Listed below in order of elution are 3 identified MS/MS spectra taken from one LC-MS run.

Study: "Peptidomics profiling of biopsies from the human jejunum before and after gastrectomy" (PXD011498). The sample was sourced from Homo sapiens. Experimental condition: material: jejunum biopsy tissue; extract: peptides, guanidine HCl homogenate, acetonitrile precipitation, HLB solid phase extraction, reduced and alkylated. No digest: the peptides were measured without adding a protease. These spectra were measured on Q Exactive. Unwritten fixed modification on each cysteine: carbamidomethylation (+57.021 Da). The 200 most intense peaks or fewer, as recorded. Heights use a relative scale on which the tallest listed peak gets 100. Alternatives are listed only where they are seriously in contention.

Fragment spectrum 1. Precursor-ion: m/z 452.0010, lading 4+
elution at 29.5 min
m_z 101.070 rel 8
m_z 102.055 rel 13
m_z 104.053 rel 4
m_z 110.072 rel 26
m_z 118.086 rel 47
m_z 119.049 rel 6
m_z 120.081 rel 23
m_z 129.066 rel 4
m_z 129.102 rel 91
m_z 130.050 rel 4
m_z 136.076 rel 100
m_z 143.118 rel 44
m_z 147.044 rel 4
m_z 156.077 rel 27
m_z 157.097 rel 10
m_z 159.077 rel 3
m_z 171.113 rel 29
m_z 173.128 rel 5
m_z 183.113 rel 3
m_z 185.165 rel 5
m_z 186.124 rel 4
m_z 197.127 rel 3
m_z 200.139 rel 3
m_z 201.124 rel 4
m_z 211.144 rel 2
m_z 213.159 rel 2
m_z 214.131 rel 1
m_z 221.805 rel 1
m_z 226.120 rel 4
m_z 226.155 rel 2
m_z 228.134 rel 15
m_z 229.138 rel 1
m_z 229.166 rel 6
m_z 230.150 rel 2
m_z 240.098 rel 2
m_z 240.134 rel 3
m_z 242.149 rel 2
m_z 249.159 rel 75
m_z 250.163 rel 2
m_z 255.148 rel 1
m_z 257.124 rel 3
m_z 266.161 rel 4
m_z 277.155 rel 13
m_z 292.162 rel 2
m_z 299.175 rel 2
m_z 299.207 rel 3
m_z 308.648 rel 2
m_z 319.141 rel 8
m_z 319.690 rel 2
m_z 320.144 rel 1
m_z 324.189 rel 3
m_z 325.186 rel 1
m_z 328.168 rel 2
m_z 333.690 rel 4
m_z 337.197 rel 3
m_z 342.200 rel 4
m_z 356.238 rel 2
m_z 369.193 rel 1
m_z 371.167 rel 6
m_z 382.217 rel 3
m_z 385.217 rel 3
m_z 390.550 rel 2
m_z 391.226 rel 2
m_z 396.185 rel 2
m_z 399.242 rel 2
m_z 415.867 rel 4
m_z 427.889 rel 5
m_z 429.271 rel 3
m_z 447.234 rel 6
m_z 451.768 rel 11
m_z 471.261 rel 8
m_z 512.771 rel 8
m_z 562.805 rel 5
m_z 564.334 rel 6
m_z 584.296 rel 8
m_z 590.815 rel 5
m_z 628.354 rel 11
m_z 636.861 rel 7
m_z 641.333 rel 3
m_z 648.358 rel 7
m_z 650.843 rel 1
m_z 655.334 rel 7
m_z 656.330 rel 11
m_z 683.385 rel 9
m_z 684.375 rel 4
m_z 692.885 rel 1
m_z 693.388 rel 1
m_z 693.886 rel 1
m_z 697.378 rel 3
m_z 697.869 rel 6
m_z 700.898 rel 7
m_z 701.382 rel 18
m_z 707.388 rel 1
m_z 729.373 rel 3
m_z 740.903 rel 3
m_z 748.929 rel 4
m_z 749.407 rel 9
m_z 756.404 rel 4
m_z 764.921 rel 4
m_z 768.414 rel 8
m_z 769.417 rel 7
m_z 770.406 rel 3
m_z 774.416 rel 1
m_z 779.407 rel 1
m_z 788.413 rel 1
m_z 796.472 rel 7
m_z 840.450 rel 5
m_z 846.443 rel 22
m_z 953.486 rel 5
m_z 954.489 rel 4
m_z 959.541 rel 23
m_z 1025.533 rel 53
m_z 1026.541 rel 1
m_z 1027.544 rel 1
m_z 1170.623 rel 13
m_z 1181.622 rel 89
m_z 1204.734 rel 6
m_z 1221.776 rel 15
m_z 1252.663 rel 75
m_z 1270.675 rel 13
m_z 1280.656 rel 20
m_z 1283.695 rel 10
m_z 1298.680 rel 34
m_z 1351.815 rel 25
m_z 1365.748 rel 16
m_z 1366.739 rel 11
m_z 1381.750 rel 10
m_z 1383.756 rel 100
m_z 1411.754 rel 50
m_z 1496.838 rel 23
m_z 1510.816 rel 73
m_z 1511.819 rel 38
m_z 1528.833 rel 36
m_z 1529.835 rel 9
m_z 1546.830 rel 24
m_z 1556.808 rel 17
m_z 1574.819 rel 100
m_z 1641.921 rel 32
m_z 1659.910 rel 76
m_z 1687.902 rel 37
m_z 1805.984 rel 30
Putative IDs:
1) YIQQARKAPSGRMSIV	99%
Protein match: Cholecystokinin (CCK, P06307)
Measured neutral mass: 1803.975 Da
Fragment matches: 118.086 [y1]; 846.443 [y8]; 636.861 [y12(2+)]; 700.898 [y13(2+)]; 1528.833 [y14]; 764.921 [y14(2+)]; 1641.921 [y15]; 277.155 [b2]; 959.541 [b8]; 1574.819 [b14]; 1687.902 [b15]; 213.159 [y2-H2O]; 628.354 [y12-NH3(2+)]; 1383.756 [y13-NH3]; 1510.816 [y14-H2O]; 756.404 [y14-NH3(2+)]; 1556.808 [b14-H2O]; 779.407 [b14-NH3(2+)]; 249.159 [a2]; 1546.830 [a14]; 1659.910 [a15]; 356.238 [internal ARK]; 101.070 [Imm-Q]; 104.053 [Imm-M]; 136.076 [Imm-Y]; 250.163 [a2 isotope]; 1511.819 [y14-H2O isotope]; 1529.835 [y14 isotope]

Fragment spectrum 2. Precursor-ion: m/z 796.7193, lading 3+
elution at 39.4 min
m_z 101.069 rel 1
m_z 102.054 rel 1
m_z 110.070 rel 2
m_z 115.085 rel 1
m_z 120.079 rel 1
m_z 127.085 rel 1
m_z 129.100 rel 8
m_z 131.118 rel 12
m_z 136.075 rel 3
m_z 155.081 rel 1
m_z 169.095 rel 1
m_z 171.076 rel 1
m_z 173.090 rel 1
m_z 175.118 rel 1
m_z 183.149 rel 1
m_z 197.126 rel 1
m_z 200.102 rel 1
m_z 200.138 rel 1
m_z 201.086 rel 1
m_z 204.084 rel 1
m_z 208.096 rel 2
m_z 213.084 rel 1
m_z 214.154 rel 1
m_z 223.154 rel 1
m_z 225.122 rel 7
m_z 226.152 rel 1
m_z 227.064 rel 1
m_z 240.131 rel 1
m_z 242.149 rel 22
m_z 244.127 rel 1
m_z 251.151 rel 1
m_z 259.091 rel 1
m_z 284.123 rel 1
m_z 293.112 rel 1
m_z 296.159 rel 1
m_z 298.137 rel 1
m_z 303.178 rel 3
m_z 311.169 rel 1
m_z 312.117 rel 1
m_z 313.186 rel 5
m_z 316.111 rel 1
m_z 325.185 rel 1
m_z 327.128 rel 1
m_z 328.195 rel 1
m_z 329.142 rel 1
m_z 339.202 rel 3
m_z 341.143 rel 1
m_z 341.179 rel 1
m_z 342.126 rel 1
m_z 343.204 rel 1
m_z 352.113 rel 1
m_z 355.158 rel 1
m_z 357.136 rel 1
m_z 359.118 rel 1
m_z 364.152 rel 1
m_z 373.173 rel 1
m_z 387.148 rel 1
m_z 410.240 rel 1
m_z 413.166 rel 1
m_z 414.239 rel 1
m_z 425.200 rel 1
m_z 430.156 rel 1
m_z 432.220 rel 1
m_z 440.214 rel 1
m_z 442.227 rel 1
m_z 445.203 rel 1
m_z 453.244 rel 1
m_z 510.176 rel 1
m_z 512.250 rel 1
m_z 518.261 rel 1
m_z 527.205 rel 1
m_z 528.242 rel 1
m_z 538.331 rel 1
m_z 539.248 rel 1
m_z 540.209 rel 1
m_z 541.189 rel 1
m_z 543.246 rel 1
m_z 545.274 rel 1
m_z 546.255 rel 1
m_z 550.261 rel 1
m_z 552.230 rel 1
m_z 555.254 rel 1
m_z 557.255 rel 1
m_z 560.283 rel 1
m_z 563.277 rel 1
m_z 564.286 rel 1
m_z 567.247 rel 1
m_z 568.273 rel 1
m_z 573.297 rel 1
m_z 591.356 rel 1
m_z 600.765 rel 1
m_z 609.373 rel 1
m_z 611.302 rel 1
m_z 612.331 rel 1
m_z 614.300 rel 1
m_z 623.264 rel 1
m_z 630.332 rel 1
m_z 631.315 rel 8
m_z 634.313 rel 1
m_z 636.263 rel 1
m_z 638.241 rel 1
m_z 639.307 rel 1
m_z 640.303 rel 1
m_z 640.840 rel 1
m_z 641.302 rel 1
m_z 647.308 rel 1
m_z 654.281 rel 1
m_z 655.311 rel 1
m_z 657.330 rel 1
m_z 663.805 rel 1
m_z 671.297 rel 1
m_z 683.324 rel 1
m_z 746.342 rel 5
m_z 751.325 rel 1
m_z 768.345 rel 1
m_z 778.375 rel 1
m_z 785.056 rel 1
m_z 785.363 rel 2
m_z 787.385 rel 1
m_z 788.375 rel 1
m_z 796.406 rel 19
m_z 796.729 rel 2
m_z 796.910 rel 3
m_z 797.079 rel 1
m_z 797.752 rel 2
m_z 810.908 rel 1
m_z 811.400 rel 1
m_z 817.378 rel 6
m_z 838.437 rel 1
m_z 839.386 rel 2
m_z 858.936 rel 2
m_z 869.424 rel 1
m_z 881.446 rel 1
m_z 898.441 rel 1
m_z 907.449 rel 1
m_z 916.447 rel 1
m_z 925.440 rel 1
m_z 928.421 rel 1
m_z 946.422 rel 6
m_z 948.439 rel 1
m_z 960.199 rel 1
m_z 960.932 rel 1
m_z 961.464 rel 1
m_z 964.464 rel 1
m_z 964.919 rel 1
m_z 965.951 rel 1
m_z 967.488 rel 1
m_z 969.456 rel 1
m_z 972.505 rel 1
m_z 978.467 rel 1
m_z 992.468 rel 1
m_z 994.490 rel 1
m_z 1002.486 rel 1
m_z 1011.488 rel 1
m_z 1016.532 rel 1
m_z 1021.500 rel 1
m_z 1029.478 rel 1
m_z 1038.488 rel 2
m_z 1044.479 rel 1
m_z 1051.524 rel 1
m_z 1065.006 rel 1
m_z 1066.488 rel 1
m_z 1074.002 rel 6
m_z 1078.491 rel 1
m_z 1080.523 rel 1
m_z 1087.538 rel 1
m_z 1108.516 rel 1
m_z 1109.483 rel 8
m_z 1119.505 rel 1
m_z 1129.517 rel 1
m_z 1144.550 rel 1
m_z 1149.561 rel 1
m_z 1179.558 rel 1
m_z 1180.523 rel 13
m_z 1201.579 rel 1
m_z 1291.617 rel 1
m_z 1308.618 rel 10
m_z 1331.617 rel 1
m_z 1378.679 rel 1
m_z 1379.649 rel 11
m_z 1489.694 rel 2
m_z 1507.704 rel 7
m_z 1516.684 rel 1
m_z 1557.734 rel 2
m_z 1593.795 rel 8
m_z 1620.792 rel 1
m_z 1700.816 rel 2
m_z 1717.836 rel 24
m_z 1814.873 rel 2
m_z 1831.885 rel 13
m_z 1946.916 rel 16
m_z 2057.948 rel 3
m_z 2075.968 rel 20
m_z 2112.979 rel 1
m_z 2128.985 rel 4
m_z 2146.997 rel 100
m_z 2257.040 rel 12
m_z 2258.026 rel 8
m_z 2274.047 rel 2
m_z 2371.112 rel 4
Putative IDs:
1) LQAEDDPLQAKAYEADAQEQR-(-0.98)	90%
Protein match: Defensin-6 (DEFA6, Q01524)
Measured neutral mass: 2387.136 Da
Fragment matches: 630.332 [y5]; 1378.679 [y12]; 858.936 [y15(2+)]; 1831.885 [y16]; 916.447 [y16(2+)]; 1946.916 [y17]; 2075.968 [y18]; 1038.488 [y18(2+)]; 2146.997 [y19]; 1074.002 [y19(2+)]; 242.149 [b2]; 313.186 [b3]; 442.227 [b4]; 557.255 [b5]; 1489.694 [y13-NH3]; 1814.873 [y16-NH3]; 907.449 [y16-H2O(2+)]; 2057.948 [y18-H2O]; 1029.478 [y18-H2O(2+)]; 2128.985 [y19-H2O]; 1065.006 [y19-H2O(2+)]; 2257.040 [y20-H2O]; 1129.517 [y20-NH3(2+)]; 225.122 [b2-NH3]; 296.159 [b3-NH3]; 425.200 [b4-NH3]; 539.248 [b5-H2O]; 751.325 [b7-H2O]; 992.468 [b9-H2O]; 214.154 [a2]; 200.102 [internal QA]; 200.138 [internal AK]; 201.086 [internal AE]; 293.112 [internal YE]; 316.111 [internal AED]; 328.195 [internal QAK]; 339.202 [internal PLQ]; 364.152 [internal AYE]; 387.148 [internal EADA]; 410.240 [internal PLQA]; 538.331 [internal PLQAK]; 609.373 [internal PLQAKA]; 102.054 [Imm-E]; 136.075 [Imm-Y]; 2258.026 [y20-H2O isotope]

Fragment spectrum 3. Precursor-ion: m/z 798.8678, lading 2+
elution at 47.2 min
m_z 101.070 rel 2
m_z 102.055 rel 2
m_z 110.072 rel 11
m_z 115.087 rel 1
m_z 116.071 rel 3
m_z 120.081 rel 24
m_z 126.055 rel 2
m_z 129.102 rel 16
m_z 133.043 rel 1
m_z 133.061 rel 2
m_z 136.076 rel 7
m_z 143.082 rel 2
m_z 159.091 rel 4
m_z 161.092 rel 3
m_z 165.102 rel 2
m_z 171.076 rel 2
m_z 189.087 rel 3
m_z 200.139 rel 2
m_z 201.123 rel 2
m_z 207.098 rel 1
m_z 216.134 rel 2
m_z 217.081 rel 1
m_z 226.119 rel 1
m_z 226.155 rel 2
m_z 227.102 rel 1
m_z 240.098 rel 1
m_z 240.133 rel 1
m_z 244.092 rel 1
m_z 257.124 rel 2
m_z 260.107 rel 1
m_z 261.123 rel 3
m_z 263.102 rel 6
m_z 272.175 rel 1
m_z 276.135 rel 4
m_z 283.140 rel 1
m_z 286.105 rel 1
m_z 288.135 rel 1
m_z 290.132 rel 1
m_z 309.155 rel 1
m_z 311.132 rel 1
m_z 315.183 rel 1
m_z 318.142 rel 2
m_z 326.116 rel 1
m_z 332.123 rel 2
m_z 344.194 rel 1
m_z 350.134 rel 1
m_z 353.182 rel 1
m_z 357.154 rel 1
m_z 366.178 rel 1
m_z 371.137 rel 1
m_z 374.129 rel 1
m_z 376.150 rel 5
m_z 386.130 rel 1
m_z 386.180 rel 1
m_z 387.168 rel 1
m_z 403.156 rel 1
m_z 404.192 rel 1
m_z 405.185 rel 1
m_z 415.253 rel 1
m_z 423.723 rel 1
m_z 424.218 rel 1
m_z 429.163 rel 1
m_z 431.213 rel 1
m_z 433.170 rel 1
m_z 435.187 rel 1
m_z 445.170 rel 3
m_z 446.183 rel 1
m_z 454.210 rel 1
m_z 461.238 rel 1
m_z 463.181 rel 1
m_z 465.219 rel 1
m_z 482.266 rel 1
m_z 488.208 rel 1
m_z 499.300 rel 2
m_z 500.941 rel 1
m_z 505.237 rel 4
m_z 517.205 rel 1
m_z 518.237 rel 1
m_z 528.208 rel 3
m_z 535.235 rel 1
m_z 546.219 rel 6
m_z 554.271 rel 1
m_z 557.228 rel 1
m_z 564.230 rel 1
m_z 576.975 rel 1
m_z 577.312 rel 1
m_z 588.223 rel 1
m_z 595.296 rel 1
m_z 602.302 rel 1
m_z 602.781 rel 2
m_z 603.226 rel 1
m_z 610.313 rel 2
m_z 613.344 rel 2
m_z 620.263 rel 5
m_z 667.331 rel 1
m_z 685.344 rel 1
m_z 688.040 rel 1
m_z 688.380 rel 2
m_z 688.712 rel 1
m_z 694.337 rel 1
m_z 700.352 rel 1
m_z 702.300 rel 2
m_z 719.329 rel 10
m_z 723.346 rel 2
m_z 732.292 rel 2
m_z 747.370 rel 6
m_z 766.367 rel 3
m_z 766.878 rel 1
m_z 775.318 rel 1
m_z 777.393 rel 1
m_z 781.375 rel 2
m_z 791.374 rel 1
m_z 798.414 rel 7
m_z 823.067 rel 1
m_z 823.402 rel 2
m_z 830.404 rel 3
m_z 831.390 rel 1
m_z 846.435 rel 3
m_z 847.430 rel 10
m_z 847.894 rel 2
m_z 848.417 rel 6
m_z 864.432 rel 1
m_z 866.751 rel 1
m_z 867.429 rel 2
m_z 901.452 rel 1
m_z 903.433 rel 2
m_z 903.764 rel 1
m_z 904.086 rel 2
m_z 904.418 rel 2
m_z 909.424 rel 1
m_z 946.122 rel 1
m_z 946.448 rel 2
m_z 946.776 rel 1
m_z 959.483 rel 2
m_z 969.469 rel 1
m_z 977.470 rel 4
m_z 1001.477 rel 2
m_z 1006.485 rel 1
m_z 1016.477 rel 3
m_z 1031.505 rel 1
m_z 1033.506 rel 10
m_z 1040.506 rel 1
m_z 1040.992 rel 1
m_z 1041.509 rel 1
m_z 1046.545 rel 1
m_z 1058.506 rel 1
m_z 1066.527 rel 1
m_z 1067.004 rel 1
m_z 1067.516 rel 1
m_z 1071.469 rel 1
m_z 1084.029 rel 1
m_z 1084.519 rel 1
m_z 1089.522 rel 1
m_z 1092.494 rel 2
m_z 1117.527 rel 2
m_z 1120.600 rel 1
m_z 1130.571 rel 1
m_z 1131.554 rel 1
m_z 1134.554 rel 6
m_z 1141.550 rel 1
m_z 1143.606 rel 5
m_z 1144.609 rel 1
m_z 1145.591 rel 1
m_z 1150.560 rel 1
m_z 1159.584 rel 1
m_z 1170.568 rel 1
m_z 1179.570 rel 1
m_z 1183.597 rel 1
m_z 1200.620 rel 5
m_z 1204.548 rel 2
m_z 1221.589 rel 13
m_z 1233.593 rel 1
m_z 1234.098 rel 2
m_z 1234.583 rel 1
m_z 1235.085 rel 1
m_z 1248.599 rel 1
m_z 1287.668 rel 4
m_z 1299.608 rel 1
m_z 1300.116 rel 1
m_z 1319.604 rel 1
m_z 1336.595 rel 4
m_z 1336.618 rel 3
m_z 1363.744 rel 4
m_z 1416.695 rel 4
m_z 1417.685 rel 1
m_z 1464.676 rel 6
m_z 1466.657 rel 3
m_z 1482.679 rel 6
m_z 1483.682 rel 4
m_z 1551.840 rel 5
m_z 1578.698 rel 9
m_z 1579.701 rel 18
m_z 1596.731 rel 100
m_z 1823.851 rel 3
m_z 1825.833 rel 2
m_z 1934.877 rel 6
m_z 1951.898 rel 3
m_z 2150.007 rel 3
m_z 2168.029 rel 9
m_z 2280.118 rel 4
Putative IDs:
1) (+42.01)-AFDSTWKVDRSEN	99%
Protein match: Fatty acid-binding protein, intestinal (FABP2, P12104)
Measured neutral mass: 1595.721 Da
Fragment matches: 133.061 [y1]; 505.237 [y4]; 620.263 [y5]; 719.329 [y6]; 847.430 [y7]; 424.218 [y7(2+)]; 1033.506 [y8]; 1134.554 [y9]; 1221.589 [y10]; 1336.618 [y11]; 261.123 [b2]; 376.150 [b3]; 463.181 [b4]; 564.230 [b5]; 977.470 [b8]; 1092.494 [b9]; 1248.599 [b10]; 1464.676 [b12]; 244.092 [y2-H2O]; 488.208 [y4-NH3]; 702.300 [y6-NH3]; 830.404 [y7-NH3]; 1016.477 [y8-NH3]; 1117.527 [y9-NH3]; 1204.548 [y10-NH3]; 602.781 [y10-NH3(2+)]; 1466.657 [y12-NH3]; 445.170 [b4-H2O]; 546.219 [b5-H2O]; 732.292 [b6-H2O]; 435.187 [a4]; 1596.731 [p]; 332.123 [internal FDS-H2O]; 350.134 [internal FDS]; 499.300 [internal KVDR]; 102.055 [Imm-E]; 120.081 [Imm-F]; 159.091 [Imm-W]